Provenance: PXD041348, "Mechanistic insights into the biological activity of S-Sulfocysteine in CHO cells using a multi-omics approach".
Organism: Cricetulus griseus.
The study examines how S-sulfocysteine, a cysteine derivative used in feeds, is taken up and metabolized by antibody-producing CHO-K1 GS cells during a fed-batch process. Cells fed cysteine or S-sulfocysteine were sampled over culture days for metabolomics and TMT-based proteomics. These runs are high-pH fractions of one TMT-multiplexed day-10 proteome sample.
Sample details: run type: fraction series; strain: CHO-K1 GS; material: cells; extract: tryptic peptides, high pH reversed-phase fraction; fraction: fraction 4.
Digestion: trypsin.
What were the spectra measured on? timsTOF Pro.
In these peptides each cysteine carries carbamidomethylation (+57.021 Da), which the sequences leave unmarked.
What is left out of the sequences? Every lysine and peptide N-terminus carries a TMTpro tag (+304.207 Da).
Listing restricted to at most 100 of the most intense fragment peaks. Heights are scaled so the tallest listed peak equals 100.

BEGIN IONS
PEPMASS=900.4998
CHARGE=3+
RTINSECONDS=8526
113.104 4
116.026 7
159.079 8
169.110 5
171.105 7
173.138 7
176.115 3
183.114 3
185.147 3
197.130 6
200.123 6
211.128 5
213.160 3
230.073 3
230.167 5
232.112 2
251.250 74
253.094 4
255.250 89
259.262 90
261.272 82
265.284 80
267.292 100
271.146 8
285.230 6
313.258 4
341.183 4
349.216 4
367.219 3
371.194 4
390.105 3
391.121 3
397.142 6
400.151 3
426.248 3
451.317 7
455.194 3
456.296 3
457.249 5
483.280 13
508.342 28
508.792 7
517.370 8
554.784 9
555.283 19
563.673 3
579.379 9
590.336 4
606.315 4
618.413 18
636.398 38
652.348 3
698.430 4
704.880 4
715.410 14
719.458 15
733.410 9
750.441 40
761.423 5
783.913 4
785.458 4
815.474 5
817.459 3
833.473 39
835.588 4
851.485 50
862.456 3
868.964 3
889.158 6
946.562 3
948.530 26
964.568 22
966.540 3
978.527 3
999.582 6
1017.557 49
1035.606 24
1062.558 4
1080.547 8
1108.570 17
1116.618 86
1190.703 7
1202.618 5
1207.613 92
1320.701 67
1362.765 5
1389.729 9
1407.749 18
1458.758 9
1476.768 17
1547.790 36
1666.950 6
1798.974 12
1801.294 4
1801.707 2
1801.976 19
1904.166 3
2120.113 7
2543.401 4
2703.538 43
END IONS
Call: LVTTNDCVLSSAVALTNGAGK
Est. probability: 0.99
Precursor mass error: -1.7 ppm
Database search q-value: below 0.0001
Residues whose order the peaks leave open: L1-V2, N5-D6, S11-V13
Annotated peaks: 451.317 is y1 | 508.342 is y2 | 579.379 is y3 | 636.398 is y4 | 750.441 is y5 | 851.485 is y6 | 426.248 is y6++ | 964.568 is y7 | 1035.606 is y8 | 517.370 is b2 | 618.413 is b3 | 719.458 is b4 | 948.530 is b6 | 1108.570 is b7 | 1207.613 is b8 | 1320.701 is b9 | 1407.749 is b10 | 733.410 is y5-NH3 | 367.219 is y5-NH3++ | 833.473 is y6-H2O | 946.562 is y7-H2O | 1362.765 is y12-NH3 | 1389.729 is b10-H2O | 1476.768 is b11-H2O | 1547.790 is b12-H2O | 390.105 is int NDC